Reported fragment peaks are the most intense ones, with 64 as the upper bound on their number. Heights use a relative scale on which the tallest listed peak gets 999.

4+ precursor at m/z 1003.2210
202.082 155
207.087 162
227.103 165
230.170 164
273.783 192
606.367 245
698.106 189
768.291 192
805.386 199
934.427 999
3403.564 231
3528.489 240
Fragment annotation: 934.427 b6 | 606.367 y3 | 805.386 b5 | 227.103 int. EP | 230.170 whole tag
Interpretation: [TMT6plex]-C[Carbamidomethyl]NPGFEPEETVEITC[Carbamidomethyl]NPQAQWTGLQQC[Carbamidomethyl]TEK[TMT6plex]
Certainty: weak
Neutral mass: 4008.855 Da

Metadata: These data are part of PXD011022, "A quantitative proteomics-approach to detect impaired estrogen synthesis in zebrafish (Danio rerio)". This one is from Danio rerio. The sample: material: liver; time: 21 days exposure. The proteins were cleaved with trypsin. The instrument in this experiment was Q Exactive.